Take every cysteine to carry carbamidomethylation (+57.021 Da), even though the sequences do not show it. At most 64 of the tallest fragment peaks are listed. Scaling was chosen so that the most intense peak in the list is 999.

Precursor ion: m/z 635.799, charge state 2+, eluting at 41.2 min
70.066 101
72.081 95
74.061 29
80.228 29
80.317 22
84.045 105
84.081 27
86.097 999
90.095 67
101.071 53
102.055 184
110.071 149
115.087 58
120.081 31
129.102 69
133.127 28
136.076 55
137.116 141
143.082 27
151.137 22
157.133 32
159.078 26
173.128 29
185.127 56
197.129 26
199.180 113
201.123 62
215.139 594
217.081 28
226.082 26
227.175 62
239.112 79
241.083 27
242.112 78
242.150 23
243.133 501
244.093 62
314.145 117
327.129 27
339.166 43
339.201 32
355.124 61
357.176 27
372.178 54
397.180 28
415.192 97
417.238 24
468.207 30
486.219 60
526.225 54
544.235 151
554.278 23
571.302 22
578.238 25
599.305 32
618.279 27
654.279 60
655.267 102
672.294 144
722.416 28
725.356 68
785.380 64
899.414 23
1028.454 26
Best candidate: LEENLQETHSA
Est. probability: 99%
Next best: none found
Molecular formula: C52H83N15O22
Monoisotopic mass: 1269.5837 Da
Cleavages seen: 7 of 10
Protein: Solute carrier family 35 member F2 (SLC35F2, Q8IXU6)
Residues: 362-372
Matched peaks:
Imm-T 74.06
Imm-E-H2O 84.05
Imm-L/I 86.10
Imm-Q 101.07
Imm-E 102.06
Imm-H 110.07
y2-H2O 159.08
a2 215.14
internal EN-H2O 226.08
internal TH 239.11
internal LQ 242.15
b2 243.13
internal EN 244.09
y3 314.15
internal ENL-H2O 339.17
internal ENL 357.18
b3 372.18
y4-H2O 397.18
y4 415.19
b4-H2O 468.21
b4 486.22
y5-H2O 526.23
y5 544.24
b5 599.31
y6-H2O 654.28
y6-NH3 655.27
y6 672.29
y7 785.38
y8 899.41
y9 1028.45

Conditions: In terms of species, the sample is from Homo sapiens. The sample: strain: U2OS; material: cells; extract: membrane fraction; method: SILAC labelling, Q Exactive. MS/MS fragmentation: HCD.